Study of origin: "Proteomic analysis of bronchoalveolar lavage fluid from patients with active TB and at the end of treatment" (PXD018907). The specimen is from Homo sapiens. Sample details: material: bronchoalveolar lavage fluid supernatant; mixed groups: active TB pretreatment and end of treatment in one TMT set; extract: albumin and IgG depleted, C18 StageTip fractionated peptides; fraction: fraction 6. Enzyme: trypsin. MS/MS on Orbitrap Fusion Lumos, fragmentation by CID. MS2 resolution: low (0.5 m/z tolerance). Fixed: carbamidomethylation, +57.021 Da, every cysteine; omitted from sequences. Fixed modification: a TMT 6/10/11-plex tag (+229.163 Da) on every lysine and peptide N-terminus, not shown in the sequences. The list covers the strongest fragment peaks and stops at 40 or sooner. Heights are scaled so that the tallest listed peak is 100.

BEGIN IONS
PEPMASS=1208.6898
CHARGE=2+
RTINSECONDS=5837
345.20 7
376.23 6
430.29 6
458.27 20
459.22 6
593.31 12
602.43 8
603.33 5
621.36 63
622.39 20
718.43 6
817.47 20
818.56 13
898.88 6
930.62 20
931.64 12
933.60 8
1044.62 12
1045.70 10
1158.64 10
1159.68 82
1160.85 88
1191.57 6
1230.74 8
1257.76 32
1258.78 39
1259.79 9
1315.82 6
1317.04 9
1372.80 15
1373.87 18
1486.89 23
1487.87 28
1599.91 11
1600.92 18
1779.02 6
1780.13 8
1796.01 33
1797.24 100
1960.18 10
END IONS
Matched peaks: b1 = 345.20; y1 = 376.23; a2 = 430.29; b2 = 458.27; b2 M+1 = 459.22; a3 = 593.31; y3 = 602.43; b3 = 621.36; b3 M+1 = 622.39; b4 = 718.43; b5 = 817.47; b5 M+1 = 818.56; y15^2 = 898.88; b6 = 930.62; b6 M+1 = 931.64; y6 = 933.60; b7 = 1044.62; b7 M+1 = 1045.70; b9 = 1158.64; y8 = 1159.68; b10 = 1257.76; y9 = 1258.78; y9 M+1 = 1259.79; y10 = 1315.82; y11 = 1372.80; y12 = 1486.89; y13 = 1599.91; y15-17 = 1779.02; y15-17 M+1 = 1780.13; y15 = 1796.01
Proposed peptide: DLYPVINGGVPETTELLK [0.99]
Monoisotopic mass: 2415.3667 Da | Precursor error: -0.7 ppm | Cleavages seen: 13 of 17 | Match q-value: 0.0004 | From protein: Aldehyde dehydrogenase, dimeric NADP-preferring (ALDH3A1, P30838) | Location: 161-178 | Order not fixed by the main ion series: P11-E12, T13-E15